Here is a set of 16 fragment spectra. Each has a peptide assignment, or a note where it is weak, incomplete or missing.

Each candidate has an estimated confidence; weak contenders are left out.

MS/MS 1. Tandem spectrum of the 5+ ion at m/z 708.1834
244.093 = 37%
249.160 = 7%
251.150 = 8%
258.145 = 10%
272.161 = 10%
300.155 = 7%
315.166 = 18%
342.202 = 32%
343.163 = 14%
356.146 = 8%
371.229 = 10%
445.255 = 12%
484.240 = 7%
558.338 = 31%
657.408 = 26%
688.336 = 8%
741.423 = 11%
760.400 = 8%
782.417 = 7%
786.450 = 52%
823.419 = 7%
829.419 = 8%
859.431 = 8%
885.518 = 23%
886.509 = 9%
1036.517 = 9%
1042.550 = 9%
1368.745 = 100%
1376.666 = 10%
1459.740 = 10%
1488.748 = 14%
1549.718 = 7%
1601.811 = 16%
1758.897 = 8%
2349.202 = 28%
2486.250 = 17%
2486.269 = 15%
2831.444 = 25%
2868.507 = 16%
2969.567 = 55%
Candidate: LLDAGVTGLVIHGSNGEATHLLPEEKVEVIQAAR
Certainty: uncertain, 60%
Ions assigned:
m/z 1368.745: y12
m/z 786.450: y7
m/z 244.093: int(DAG)
m/z 342.202: b3
m/z 558.338: y5
m/z 657.408: y6
m/z 885.518: y8
m/z 315.166: int(GVTG)
m/z 343.163: int(DAGV)
m/z 445.255: y4
m/z 741.423: y13++
m/z 272.161: int(TGL)
m/z 258.145: int(EK)
m/z 371.229: int(VTGL)
m/z 356.146: int(PEE)
m/z 251.150: int(IH)
m/z 300.155: int(LDA)
m/z 484.240: int(PEEK)

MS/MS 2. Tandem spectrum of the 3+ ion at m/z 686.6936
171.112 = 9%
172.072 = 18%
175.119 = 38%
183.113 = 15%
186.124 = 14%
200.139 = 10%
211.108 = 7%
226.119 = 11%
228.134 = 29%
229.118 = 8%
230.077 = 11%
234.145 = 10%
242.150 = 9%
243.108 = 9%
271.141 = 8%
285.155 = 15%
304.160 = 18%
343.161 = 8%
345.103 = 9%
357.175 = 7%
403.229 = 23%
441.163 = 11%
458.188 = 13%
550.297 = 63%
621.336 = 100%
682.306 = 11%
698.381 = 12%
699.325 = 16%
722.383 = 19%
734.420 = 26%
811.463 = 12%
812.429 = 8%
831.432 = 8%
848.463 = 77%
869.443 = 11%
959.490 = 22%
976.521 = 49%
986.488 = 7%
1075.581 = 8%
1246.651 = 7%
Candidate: LNDDLGALGNVQNLAFVER
Certainty: secure, 99%
Bond coverage: 15 of 18; Protein: Cell division control protein 73 C-terminal domain-containing protein (BJF96_g3493, A0A2J8C897); Location: 93-111; Organism: Verticillium dahliae
Ions assigned:
m/z 621.336: y5
m/z 848.463: y7
m/z 550.297: y4
m/z 976.521: y8
m/z 175.119: y1
m/z 228.134: b2
m/z 734.420: y6
m/z 403.229: y3
m/z 959.490: y8-NH3
m/z 304.160: y2
m/z 172.072: int(GN)
m/z 699.325: b7
m/z 285.155: int(LGN)
m/z 458.188: b4
m/z 441.163: b4-NH3
m/z 230.077: int(ND)
m/z 682.306: b7-NH3
m/z 869.443: b9
m/z 200.139: a2
m/z 171.112: int(LG)
m/z 345.103: int(NDD)
m/z 243.108: int(QN)
m/z 242.150: int(LGA)
m/z 271.141: int(GNV)
m/z 1075.581: y9
m/z 229.118: int(DL)
m/z 831.432: y7-NH3
m/z 343.161: b3
m/z 1246.651: y11
m/z 211.108: b2-NH3
m/z 357.175: int(DLGA)

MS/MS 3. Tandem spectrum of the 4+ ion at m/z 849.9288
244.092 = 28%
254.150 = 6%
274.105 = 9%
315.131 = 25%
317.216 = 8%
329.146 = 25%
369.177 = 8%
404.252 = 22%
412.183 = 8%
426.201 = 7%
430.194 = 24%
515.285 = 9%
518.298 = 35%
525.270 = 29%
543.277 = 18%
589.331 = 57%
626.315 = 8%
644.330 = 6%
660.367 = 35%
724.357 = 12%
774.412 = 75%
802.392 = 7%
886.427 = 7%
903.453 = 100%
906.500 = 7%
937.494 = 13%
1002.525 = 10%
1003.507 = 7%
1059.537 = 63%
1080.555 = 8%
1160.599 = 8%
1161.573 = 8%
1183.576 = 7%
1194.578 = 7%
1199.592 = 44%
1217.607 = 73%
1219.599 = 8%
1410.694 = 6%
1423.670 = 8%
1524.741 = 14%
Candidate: GVGDTITGATGEAGRPIGDGLGNIGTGVENAANSLGK
Certainty: probable, 90%
Bond coverage: 15 of 36; Protein: Uncharacterized protein (BJF96_g855, A0AA45AQ99); Location: 41-77; Organism: Verticillium dahliae
Ions assigned:
m/z 903.453: y9
m/z 774.412: y8
m/z 1217.607: y13
m/z 1059.537: y11
m/z 589.331: y6
m/z 1199.592: y13-H2O
m/z 518.298: y5
m/z 660.367: y7
m/z 525.270: b6-H2O
m/z 244.092: int(EN)
m/z 329.146: b4
m/z 315.131: int(ENA)
m/z 430.194: b5
m/z 404.252: y4
m/z 543.277: b6
m/z 1002.525: y10
m/z 274.105: int(GDT)
m/z 515.285: a6
m/z 317.216: y3
m/z 412.183: b5-H2O
m/z 1423.670: b16-NH3
m/z 626.315: b7-H2O
m/z 1160.599: y12
m/z 886.427: y9-NH3
m/z 644.330: b7

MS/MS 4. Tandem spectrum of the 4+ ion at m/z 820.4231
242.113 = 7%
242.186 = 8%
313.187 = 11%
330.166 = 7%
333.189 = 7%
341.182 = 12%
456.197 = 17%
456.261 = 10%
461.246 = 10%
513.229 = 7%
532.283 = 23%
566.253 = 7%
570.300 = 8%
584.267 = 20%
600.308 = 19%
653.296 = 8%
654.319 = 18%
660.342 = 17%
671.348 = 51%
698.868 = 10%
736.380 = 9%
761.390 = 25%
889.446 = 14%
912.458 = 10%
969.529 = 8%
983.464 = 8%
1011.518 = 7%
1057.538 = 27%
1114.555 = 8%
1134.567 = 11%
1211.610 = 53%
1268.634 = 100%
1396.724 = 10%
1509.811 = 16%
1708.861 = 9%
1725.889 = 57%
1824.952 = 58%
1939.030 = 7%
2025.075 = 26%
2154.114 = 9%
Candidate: TNKGQAAPSGVDGASLVSELKGPGPAQTQAQASR
Certainty: secure, 99%
Bond coverage: 20 of 33
Ions assigned:
m/z 1268.634: y13
m/z 1824.952: y18
m/z 1725.889: y17
m/z 1211.610: y12
m/z 671.348: b7
m/z 1057.538: y10
m/z 2025.075: y20
m/z 761.390: y7
m/z 532.283: y5
m/z 600.308: b6
m/z 654.319: b7-NH3
m/z 660.342: y6
m/z 1509.811: y15
m/z 889.446: y8
m/z 341.182: int(PSGV)
m/z 912.458: b10
m/z 1396.724: y14
m/z 698.868: y14++
m/z 461.246: y4
m/z 1708.861: y17-NH3
m/z 1114.555: y11
m/z 969.529: y19++
m/z 242.186: int(LK)
m/z 1011.518: b11
m/z 333.189: y3
m/z 330.166: int(SEL)
m/z 513.229: int(PSGVDG)
m/z 242.113: int(PSG)

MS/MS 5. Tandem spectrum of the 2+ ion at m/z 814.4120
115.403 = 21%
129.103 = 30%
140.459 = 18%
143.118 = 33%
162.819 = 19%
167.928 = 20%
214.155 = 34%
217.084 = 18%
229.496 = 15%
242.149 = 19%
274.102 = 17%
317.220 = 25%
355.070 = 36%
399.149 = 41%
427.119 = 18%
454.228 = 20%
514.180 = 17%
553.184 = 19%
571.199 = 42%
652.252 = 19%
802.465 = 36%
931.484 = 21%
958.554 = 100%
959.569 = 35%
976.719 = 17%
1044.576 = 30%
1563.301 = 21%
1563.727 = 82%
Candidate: (pyro)-QADTDGVGVVTGEVAVK
Certainty: probable, 90%
Bond coverage: 6 of 16; Protein: EF hand domain-containing protein (BJF96_g4904, A0A2J8FRU8); Location: 29-45; Organism: Verticillium dahliae
Ions assigned:
m/z 958.554: y10
m/z 571.199: b6
m/z 399.149: b4
m/z 802.465: y8
m/z 129.103: y1-H2O
m/z 317.220: y3
m/z 652.252: b7-H2O
m/z 553.184: b6-H2O
m/z 514.180: b5
m/z 274.102: int(TDG)

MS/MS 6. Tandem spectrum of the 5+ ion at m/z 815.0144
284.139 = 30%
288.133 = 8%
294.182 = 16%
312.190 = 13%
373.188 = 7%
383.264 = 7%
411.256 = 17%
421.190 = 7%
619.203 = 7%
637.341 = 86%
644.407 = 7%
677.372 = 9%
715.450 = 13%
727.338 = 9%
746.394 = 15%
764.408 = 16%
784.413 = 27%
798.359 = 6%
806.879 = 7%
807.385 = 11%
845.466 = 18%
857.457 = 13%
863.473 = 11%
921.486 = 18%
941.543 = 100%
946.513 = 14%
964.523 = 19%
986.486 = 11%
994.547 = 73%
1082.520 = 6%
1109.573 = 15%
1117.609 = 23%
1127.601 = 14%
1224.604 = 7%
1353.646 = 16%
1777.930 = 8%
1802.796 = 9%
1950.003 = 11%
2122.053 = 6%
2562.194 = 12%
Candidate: VGALAHGASVTPDDFNGLKVPISLVC(cam)VEDDPLFPEHVR
Certainty: probable, 90%
Bond coverage: 12 of 37; Protein: Dienelactone hydrolase domain-containing protein (BJF96_g9279, A0A2J8DQ52); Location: 232-269; Organism: Verticillium dahliae
Ions assigned:
m/z 637.341: y5
m/z 994.547: y8
m/z 784.413: y6
m/z 964.523: b11
m/z 845.466: b10-H2O
m/z 1353.646: y11
m/z 764.408: b9
m/z 1109.573: y9
m/z 746.394: b9-H2O
m/z 946.513: b11-H2O
m/z 1950.003: b20
m/z 863.473: b10
m/z 807.385: y13++ iso1
m/z 677.372: b8
m/z 373.188: int(LVC(cam))
m/z 1224.604: y10
m/z 806.879: y13++
m/z 2122.053: y18
m/z 798.359: y13-NH3++

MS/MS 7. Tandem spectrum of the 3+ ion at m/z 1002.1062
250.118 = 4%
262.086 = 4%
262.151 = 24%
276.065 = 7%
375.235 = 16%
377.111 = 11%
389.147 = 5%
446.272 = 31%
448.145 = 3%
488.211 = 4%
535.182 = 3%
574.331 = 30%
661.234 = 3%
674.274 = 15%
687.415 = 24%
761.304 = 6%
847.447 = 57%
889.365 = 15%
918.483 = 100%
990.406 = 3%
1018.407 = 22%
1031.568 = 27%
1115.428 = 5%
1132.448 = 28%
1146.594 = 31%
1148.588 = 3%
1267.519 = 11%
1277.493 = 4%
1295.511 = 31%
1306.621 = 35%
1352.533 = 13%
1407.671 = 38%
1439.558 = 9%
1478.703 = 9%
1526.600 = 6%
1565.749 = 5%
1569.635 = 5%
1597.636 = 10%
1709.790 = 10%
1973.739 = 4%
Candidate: SEDRGESQENYGSSATC(cam)DIAC(cam)LQALSR
Certainty: secure, 99%
Bond coverage: 21 of 26
Ions assigned:
m/z 918.483: y8
m/z 847.447: y7
m/z 1407.671: y12
m/z 1306.621: y11
m/z 446.272: y4
m/z 1295.511: b11
m/z 1146.594: y10
m/z 574.331: y5
m/z 1132.448: b10
m/z 1031.568: y9
m/z 262.151: y2
m/z 687.415: y6
m/z 1018.407: b9
m/z 375.235: y3
m/z 674.274: b6
m/z 889.365: b8
m/z 1352.533: b12
m/z 377.111: int(TC(cam)D)
m/z 1267.519: a11
m/z 1597.636: b15
m/z 1709.790: y16
m/z 1478.703: y13
m/z 1439.558: b13
m/z 276.065: int(C(cam)D)
m/z 1526.600: b14
m/z 761.304: b7
m/z 1115.428: b10-NH3
m/z 1565.749: y14
m/z 389.147: int(C(cam)DI)
m/z 1569.635: a15
m/z 262.086: int(TC(cam))
m/z 1277.493: b11-H2O
m/z 1973.739: b18
m/z 488.211: b4
m/z 990.406: a9

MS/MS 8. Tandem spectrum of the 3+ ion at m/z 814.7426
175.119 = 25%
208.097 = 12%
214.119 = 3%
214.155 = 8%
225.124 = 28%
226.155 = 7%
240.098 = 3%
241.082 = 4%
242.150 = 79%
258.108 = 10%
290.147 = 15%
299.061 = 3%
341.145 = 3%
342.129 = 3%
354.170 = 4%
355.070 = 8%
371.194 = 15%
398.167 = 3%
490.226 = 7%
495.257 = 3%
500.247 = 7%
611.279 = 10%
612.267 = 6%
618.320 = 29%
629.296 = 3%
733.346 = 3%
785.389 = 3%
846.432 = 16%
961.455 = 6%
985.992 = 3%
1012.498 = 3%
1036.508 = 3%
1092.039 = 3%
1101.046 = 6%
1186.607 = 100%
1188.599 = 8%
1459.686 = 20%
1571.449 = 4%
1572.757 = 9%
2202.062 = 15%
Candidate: LQETGGANVLGTDPKDIDKAEDR
Certainty: secure, 99%
Bond coverage: 12 of 22
Ions assigned:
m/z 1186.607: y10
m/z 242.150: b2
m/z 618.320: y5
m/z 225.124: b2-NH3
m/z 175.119: y1
m/z 1459.686: y13
m/z 846.432: y7
m/z 290.147: y2
m/z 371.194: b3
m/z 258.108: int(QE)
m/z 214.155: a2
m/z 490.226: y4
m/z 226.155: int(PK)
m/z 961.455: y8
m/z 1101.046: y21++
m/z 354.170: b3-NH3
m/z 733.346: y6
m/z 985.992: y19++
m/z 1036.508: y20++
m/z 240.098: int(QE-H2O)
m/z 1092.039: y21-H2O++
m/z 214.119: int(NV)

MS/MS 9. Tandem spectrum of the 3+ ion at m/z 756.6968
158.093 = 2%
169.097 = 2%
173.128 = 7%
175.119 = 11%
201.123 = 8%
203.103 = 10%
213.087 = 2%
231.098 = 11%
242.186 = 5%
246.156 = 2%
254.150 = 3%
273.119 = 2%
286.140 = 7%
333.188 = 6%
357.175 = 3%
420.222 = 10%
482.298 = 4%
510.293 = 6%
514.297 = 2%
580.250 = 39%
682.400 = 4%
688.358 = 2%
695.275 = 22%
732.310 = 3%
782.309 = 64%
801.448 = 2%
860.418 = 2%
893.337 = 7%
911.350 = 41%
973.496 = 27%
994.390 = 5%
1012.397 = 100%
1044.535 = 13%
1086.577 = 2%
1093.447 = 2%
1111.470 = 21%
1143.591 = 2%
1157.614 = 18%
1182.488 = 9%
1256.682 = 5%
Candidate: IKSGQSSLGDLAVTESDC(cam)SSAR
Certainty: secure, 99%
Bond coverage: 16 of 21
Ions assigned:
m/z 1012.397: y9
m/z 782.309: y7
m/z 911.350: y8
m/z 580.250: y5
m/z 973.496: b10
m/z 695.275: y6
m/z 1111.470: y10
m/z 1157.614: b12
m/z 175.119: y1
m/z 231.098: int(TE)
m/z 203.103: int(TE-CO)
m/z 420.222: y4
m/z 201.123: int(SL)
m/z 893.337: y8-H2O
m/z 286.140: int(LGD)
m/z 173.128: int(SL-CO)
m/z 333.188: y3
m/z 242.186: b2
m/z 994.390: y9-H2O
m/z 1256.682: b13
m/z 357.175: int(GDLA)
m/z 801.448: b8
m/z 1093.447: y10-H2O
m/z 246.156: y2
m/z 688.358: b7
m/z 1086.577: b11
m/z 213.087: int(TE-H2O)
m/z 158.093: y1-NH3
m/z 273.119: int(SGQ)
m/z 514.297: b5

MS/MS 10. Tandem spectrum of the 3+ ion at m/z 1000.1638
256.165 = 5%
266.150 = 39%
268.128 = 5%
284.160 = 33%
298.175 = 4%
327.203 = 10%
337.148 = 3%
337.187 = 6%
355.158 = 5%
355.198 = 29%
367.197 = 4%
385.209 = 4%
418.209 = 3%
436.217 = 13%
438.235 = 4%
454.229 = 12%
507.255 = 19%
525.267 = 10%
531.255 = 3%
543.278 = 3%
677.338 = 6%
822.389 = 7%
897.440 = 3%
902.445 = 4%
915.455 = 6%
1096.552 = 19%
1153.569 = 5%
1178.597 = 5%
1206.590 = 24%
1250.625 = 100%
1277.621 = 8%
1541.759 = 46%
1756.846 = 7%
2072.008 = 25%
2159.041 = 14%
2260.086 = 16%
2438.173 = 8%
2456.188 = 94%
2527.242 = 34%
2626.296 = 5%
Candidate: STPSVAPVTSPFASQPGHPGPPPQGPYGQR
Certainty: probable, 90%
Bond coverage: 13 of 29
Ions assigned:
m/z 1250.625: y12
m/z 2456.188: y24
m/z 1541.759: y15
m/z 266.150: int(PSV-H2O)
m/z 2527.242: y25
m/z 284.160: int(PSV)
m/z 355.198: int(PSVA)
m/z 2072.008: y20
m/z 1096.552: y10
m/z 2260.086: y22
m/z 2159.041: y21
m/z 454.229: b5-H2O
m/z 525.267: b6-H2O
m/z 1756.846: y17
m/z 677.338: y6
m/z 268.128: b3-H2O
m/z 1153.569: y11
m/z 355.158: b4-H2O
m/z 2626.296: y26
m/z 385.209: int(TPSV)
m/z 298.175: int(PVT)
m/z 902.445: y8
m/z 531.255: int(PFASQ)
m/z 543.278: b6

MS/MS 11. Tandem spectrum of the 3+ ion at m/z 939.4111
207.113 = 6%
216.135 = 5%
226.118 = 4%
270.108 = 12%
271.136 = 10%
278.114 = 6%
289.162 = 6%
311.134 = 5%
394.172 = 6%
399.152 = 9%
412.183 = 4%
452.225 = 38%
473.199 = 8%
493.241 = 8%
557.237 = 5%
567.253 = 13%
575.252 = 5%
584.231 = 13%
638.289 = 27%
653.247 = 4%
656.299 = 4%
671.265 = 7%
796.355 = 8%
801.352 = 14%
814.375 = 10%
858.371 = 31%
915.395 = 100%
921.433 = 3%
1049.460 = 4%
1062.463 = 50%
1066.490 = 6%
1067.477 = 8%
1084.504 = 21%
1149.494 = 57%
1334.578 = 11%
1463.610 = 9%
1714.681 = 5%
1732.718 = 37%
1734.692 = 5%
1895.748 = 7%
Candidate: GNVGTYNSKYPGDEGQSFGGYADYNR
Certainty: secure, 99%
Bond coverage: 14 of 25
Ions assigned:
m/z 915.395: y8
m/z 1149.494: y10
m/z 1062.463: y9
m/z 452.225: y3
m/z 1732.718: y16
m/z 858.371: y7
m/z 638.289: y5
m/z 1084.504: b10
m/z 801.352: y6
m/z 567.253: y4
m/z 584.231: int(PGDEGQ)
m/z 270.108: int(PGD)
m/z 1334.578: y12
m/z 271.136: b3
m/z 1463.610: y13
m/z 399.152: int(PGDE)
m/z 493.241: int(YNSK)
m/z 1067.477: b10-NH3
m/z 278.114: int(YN)
m/z 1066.490: b10-H2O
m/z 289.162: y2
m/z 575.252: y10++
m/z 216.135: int(SK)
m/z 311.134: b4-NH3
m/z 412.183: b5-NH3
m/z 921.433: b9

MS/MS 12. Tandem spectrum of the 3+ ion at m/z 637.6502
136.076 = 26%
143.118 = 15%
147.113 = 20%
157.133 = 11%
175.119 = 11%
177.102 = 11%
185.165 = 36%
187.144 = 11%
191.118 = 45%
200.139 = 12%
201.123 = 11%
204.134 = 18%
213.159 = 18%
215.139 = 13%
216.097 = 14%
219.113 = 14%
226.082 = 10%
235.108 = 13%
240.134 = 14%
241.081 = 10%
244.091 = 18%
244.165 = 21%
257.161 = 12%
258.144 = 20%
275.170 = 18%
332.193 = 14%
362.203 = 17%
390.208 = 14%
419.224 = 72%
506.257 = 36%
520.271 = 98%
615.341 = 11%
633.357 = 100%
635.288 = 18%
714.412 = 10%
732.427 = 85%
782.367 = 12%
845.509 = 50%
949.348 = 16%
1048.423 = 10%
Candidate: AFNESDDTSVIVLTGSQK
Certainty: secure, 99%
Bond coverage: 9 of 17; Protein: Probable enoyl-CoA hydratase, mitochondrial (BJF96_g3149, A0AA45ANS5); Location: 72-89; Organism: Verticillium dahliae
Ions assigned:
m/z 633.357: y6
m/z 520.271: y5
m/z 732.427: y7
m/z 419.224: y4
m/z 845.509: y8
m/z 191.118: a2
m/z 185.165: int(VI-CO)
m/z 258.144: y2-NH3
m/z 147.113: y1
m/z 213.159: int(VI)
m/z 244.091: int(NE)
m/z 275.170: y2
m/z 362.203: y3
m/z 949.348: b9-H2O
m/z 216.097: int(SQ)
m/z 219.113: b2
m/z 215.139: int(LT)
m/z 257.161: y2-H2O
m/z 187.144: int(LT-CO)
m/z 615.341: y6-H2O
m/z 714.412: y7-H2O
m/z 1048.423: b10-H2O
m/z 226.082: int(NE-H2O)

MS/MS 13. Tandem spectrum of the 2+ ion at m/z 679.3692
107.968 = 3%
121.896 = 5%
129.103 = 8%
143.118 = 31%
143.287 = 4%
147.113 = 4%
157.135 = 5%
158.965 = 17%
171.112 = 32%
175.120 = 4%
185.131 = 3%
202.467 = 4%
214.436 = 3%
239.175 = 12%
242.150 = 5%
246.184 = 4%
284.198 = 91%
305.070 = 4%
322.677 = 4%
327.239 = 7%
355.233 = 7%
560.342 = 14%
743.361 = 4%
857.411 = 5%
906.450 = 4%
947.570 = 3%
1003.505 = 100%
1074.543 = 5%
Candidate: GILAPSSGDGKEVK
Certainty: secure, 99%
Bond coverage: 7 of 13; Protein: Subunit of the RNA polymerase II mediator complex (BJF96_g8644, A0AA45AIL4); Location: 258-271; Organism: Verticillium dahliae
Ions assigned:
m/z 1003.505: y10
m/z 284.198: b3
m/z 171.112: b2
m/z 143.118: a2
m/z 560.342: y5
m/z 129.103: y1-H2O
m/z 327.239: a4
m/z 355.233: b4
m/z 1074.543: y11
m/z 246.184: y2
m/z 147.113: y1
m/z 906.450: y9

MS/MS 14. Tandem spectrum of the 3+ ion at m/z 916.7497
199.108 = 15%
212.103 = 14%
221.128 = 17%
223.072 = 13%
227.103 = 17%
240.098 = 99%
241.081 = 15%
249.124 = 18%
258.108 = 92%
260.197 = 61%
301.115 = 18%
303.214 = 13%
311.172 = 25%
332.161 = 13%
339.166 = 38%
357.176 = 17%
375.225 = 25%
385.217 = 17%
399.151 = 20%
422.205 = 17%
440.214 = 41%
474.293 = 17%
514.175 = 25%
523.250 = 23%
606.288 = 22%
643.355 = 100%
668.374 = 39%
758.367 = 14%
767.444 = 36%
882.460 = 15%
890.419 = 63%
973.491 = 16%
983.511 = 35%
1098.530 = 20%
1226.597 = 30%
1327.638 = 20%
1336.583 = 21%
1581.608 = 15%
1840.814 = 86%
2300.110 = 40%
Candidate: EQVTTTFTPEGDDTGADTDVGHVDIK
Certainty: secure, 99%
Bond coverage: 13 of 25; Protein: Nicotinate phosphoribosyltransferase (BJF96_g704, A0A2J8E2Z5); Location: 104-129; Organism: Verticillium dahliae
Ions assigned:
m/z 240.098: b2-H2O
m/z 258.108: b2
m/z 1840.814: y18
m/z 890.419: b8-H2O
m/z 260.197: y2
m/z 440.214: b4-H2O
m/z 668.374: y6
m/z 339.166: b3-H2O
m/z 767.444: y7
m/z 983.511: y9
m/z 1226.597: y12
m/z 375.225: y3
m/z 514.175: int(PEGDD)
m/z 1098.530: y10
m/z 1327.638: y13
m/z 399.151: int(PEGD)
m/z 249.124: int(TF)
m/z 221.128: int(TF-CO)
m/z 227.103: int(PE)
m/z 357.176: b3
m/z 474.293: y4
m/z 241.081: b2-NH3
m/z 882.460: y8
m/z 199.108: int(TP)

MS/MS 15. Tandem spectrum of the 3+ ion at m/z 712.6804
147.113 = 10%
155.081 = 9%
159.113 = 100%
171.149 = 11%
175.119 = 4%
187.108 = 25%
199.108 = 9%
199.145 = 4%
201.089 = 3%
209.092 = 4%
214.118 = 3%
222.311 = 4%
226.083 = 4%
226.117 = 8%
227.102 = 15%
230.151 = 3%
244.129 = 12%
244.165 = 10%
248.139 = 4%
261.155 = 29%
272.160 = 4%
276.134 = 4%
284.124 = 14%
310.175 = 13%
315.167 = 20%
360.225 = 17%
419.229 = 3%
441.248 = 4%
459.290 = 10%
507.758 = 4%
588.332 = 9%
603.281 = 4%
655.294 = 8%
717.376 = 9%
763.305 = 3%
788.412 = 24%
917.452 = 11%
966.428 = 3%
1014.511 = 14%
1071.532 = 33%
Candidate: SVQFTKDC(cam)VGPEAEEVVNK
Certainty: secure, 99%
Bond coverage: 13 of 18
Ions assigned:
m/z 159.113: a2
m/z 1071.532: y10
m/z 261.155: y2
m/z 187.108: b2
m/z 788.412: y7
m/z 315.167: b3
m/z 360.225: y3
m/z 227.102: int(PE)
m/z 1014.511: y9
m/z 284.124: int(GPE)
m/z 244.129: y2-NH3
m/z 917.452: y8
m/z 171.149: int(VV-CO)
m/z 147.113: y1
m/z 459.290: y4
m/z 199.108: int(PE-CO)
m/z 717.376: y6
m/z 155.081: int(GP)
m/z 588.332: y5
m/z 655.294: int(PEAEEV)
m/z 199.145: int(VV)
m/z 209.092: int(PE-H2O)
m/z 248.139: int(QF-CO)
m/z 276.134: int(QF)
m/z 507.758: y9++
m/z 966.428: b8
m/z 230.151: y4++
m/z 214.118: int(VN)
m/z 201.089: int(EA)

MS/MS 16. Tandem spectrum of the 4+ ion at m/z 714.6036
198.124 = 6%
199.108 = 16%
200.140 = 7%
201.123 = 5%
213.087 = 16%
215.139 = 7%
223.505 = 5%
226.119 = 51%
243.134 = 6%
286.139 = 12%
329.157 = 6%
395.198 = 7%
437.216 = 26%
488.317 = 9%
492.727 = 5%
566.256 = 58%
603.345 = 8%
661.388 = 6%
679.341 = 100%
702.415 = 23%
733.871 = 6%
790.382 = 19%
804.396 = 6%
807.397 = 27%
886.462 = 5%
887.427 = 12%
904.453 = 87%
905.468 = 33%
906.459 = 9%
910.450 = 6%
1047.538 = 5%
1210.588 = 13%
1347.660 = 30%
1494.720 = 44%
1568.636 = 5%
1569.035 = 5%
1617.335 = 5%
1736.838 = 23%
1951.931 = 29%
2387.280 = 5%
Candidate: GDRPIQVGSHYHFIETNPQLEFDR
Certainty: secure, 99%
Bond coverage: 12 of 23; Protein: Urease (BJF96_g4265, A0A2J8C5Y5); Location: 166-189; Organism: Verticillium dahliae
Ions assigned:
m/z 679.341: y5
m/z 904.453: y7
m/z 566.256: y4
m/z 226.119: int(PQ)
m/z 1494.720: b13
m/z 1347.660: b12
m/z 1951.931: b17
m/z 807.397: y6
m/z 437.216: y3
m/z 1736.838: b15
m/z 790.382: y6-NH3
m/z 1210.588: b11
m/z 887.427: y7-NH3
m/z 395.198: y6-H2O++
m/z 215.139: int(IE-CO)
m/z 910.450: b16-H2O++
m/z 243.134: int(IE)
m/z 198.124: int(PQ-CO)
m/z 804.396: b14++
m/z 329.157: b3
m/z 1047.538: b10

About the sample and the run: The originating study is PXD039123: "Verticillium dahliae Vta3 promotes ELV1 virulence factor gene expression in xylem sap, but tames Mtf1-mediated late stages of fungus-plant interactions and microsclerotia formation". The sample is from Verticillium dahliae JR2. The study examines how the transcription factor Vta3 of the tomato wilt fungus Verticillium dahliae controls virulence genes and the regulator Mtf1. For proteomics, GFP-Trap pull-downs from the wild type, a free-GFP strain and a Vta3-GFP strain tested whether Mtf1 co-purifies with Vta3. The digest was prepared with trypsin. Spectrometer: Q Exactive HF. Multiply charged fragments may be listed at their singly charged m/z, since the data were charge-deconvoluted.